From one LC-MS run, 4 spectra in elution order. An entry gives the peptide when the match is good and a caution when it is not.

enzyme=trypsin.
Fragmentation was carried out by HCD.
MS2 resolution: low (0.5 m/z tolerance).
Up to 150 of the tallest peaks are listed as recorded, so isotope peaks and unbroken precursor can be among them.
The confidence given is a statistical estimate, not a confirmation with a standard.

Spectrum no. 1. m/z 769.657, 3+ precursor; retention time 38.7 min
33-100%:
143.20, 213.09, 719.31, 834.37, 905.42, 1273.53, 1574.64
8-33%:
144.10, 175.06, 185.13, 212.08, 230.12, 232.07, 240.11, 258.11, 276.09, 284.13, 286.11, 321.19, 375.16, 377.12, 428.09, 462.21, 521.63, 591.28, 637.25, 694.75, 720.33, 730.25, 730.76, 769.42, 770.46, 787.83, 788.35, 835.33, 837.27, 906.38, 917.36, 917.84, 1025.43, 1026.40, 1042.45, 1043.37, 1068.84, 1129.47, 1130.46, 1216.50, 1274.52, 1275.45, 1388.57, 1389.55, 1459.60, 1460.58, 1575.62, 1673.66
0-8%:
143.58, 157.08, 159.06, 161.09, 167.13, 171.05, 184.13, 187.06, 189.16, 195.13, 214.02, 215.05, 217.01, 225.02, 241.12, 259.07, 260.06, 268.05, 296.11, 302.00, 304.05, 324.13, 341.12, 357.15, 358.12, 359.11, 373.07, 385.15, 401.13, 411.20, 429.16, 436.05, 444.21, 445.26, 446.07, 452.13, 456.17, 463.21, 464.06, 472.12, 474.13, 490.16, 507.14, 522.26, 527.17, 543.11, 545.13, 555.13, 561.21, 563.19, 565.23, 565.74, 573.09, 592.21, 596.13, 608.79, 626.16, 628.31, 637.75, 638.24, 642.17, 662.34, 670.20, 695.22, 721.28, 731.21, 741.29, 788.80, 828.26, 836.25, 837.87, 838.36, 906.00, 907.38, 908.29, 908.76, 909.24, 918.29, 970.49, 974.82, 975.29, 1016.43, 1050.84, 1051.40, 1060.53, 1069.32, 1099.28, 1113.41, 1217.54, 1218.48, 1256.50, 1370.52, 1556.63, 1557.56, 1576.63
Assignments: 175.06: y1+ +R | 276.09: y2+ +T | 462.21: y3+ +W | 232.07: y3++ | 591.28: y4+ +E | 662.34: y5+ +A | 719.31: y6+ +G | 834.37: y7+ +D | 905.42: y8+ +A | 1042.45: y9+ +H | 521.63: y9++ | 1129.47: y10+ +S | 565.23: y10++ | 377.12: y10+++ | 1216.50: y11+ +S | 608.79: y11++ | 1273.53: y12+ +G | 637.25: y12++ | 1388.57: y13+ +D | 694.75: y13++ | 1459.60: y14+ +A | 730.25: y14++ | 1574.64: y15+ +D | 787.83: y15++ | 1673.66: y16+ +V | 837.27: y16++ | 917.36: y17++ +C(cam) | 1068.84: y20++ +STD | 171.05: b1+ +(cam)-L | 258.11: b2+ +S | 359.11: b3+ +T | 474.13: b4+ +D | 157.08: y1-H2O+ | 240.11: b2-H2O+ | 341.12: b3-H2O+ | 456.17: b4-H2O+ | 143.20: a1+ | 230.12: a2+ | 1025.43: y19++ or y9-NH3+ | 159.06: imm. W | 463.21: y3+ isotope | 592.21: y4+ isotope | 720.33: y6+ isotope | 835.33: y7+ isotope | 1043.37: y9+ isotope | 1130.46: y10+ isotope | 1217.54: y11+ isotope | 1274.52: y12+ isotope | 1389.55: y13+ isotope | 1460.58: y14+ isotope | 1575.62: y15+ isotope
First choice: (cam)-LSTDC(cam)VDADGSSHADGAEWTR [likely, 65%]
Observed mass: 2305.949 Da

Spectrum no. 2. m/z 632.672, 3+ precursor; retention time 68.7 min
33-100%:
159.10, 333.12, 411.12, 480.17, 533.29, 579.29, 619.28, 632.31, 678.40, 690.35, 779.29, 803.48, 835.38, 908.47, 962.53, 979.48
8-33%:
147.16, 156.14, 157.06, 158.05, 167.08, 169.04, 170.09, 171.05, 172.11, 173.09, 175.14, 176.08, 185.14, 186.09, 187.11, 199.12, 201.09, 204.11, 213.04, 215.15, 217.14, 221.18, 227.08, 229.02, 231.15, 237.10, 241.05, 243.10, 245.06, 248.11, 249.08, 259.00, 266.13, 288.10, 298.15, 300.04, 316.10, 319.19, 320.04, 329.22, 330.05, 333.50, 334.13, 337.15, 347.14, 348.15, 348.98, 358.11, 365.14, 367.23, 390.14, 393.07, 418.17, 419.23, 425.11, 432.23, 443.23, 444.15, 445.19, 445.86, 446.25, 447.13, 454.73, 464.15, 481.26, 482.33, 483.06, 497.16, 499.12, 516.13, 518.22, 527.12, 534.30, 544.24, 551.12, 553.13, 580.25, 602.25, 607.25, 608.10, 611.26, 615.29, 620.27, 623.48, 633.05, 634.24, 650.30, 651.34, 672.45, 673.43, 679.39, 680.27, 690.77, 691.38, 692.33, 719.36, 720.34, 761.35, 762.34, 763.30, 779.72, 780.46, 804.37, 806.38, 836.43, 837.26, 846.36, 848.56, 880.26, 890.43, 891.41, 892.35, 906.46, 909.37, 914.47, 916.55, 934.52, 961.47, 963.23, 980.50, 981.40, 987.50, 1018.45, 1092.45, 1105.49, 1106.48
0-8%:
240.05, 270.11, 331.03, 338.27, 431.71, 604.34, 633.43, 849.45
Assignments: 147.16: y1+ +K | 333.12: y2+ +W | 518.22: y4+ +GQ | 619.28: y5+ +T | 690.35: y6+ +A | 803.48: y7+ +L | 916.55: y8+ +L | 987.50: y9+ +A | 623.48: y11++ +EE | 266.13: b2+ +QH | 365.14: b3+ +V | 464.15: b4+ +V | 650.30: b6+ +SV | 779.29: b7+ +E | 908.47: b8+ +E | 454.73: b8++ | 979.48: b9+ +A | 443.23: y3-H2O+ | 248.11: b2-H2O+ | 249.08: b2-NH3+ | 347.14: b3-H2O+ | 348.15: b3-NH3+ | 533.29: b5-H2O+ | 761.35: b7-H2O+ | 337.15: a3+ | 159.10: imm. W | 620.27: y5+ isotope | 804.37: y7+ isotope | 909.37: b8+ isotope | 980.50: b9+ isotope
First choice: QHVVSVEEALLATGQWK via the M+1 peak [very likely, 90%]
PTMs: none
Theoretical neutral mass: 1893.9949 Da
Intensity explained: 32%
Observed mass: 1894.994 Da (M+1 peak)
Stretches of unproven order: Q1-H2, S5-V6, G14-Q15

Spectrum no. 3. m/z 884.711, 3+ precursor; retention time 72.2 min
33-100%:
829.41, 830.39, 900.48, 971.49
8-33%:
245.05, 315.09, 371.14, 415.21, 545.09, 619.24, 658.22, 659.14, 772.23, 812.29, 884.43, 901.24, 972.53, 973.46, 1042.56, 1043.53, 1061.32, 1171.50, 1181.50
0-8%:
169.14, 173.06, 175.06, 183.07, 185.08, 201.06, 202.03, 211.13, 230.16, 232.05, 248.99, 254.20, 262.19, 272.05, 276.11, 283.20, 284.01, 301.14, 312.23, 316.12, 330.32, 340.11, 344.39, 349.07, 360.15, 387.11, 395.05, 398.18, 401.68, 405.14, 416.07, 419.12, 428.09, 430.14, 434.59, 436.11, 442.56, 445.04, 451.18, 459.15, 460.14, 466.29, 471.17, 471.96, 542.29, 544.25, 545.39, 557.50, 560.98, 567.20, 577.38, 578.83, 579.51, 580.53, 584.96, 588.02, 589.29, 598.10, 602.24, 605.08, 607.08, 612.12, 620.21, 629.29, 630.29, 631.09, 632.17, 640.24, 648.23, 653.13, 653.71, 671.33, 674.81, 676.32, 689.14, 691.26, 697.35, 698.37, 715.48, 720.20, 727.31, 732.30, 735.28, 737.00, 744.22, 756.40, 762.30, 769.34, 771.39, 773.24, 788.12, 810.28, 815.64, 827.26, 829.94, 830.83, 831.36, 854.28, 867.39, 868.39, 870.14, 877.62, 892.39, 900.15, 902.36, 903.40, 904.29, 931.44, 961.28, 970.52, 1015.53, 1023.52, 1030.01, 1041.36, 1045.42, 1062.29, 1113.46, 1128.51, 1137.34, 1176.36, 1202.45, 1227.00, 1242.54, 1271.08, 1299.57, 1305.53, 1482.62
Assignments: 175.06: y1+ +R | 360.15: y3+ +NA | 619.24: y5+ +C(cam)V | 829.41: y7+ +PL | 415.21: y7++ | 900.48: y8+ +A | 971.49: y9+ +A | 1042.56: y10+ +A | 1171.50: y11+ +E | 1242.54: y12+ +A | 276.11: b2+ +(cam)-MS | 436.11: b3+ +C(cam) | 620.21: y5+ isotope | 972.53: y9+ isotope | 1043.53: y10+ isotope
First choice: (cam)-MSC(cam)VDINEC(cam)DEAEAAAPLC(cam)VNAR [toss-up, 50%]; M(cam)SC(cam)VDINEC(cam)DEAEAAAPLC(cam)VNAR [long shot, 20%]
The doubt is over which residue is modified.
Observed mass: 2651.111 Da

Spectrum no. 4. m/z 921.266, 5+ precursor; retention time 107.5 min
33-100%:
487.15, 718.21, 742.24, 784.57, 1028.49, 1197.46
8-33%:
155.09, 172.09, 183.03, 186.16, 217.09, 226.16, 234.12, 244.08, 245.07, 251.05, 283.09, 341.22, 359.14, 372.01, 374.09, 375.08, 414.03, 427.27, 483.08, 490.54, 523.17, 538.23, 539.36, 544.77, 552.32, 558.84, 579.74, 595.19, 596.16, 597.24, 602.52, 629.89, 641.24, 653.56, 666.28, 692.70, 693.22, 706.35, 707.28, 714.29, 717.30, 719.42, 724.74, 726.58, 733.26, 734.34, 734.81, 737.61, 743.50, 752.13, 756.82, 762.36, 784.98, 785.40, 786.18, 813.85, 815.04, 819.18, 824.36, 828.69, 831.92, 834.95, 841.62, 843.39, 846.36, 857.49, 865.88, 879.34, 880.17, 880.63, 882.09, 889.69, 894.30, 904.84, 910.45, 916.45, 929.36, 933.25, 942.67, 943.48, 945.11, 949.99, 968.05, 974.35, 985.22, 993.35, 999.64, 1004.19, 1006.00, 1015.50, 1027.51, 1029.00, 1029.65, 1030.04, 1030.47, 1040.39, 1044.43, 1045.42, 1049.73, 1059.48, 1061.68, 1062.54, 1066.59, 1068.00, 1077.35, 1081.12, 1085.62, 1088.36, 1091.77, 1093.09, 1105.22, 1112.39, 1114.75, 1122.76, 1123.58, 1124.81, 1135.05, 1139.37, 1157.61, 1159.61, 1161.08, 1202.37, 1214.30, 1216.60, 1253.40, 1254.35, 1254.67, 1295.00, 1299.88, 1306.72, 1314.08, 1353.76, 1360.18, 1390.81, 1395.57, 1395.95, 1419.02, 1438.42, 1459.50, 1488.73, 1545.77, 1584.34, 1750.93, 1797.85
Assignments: 1028.49: y8+ | 1197.46: y19++ | 595.19: b5+ | 742.24: b6+ +F | 1123.58: b10+ | 999.64: b17++ | 596.16: b5+ isotope
First choice: (cam)-LHTDAFVPGQPFELQFLVLENEYQVFVNNKPIC(cam)QFAHR [long shot, 20%]; LH(cam)TDAFVPGQPFELQFLVLENEYQVFVNNKPIC(cam)QFAHR [long shot, 15%]
The doubt is over which residue is modified.
Observed mass: 4601.294 Da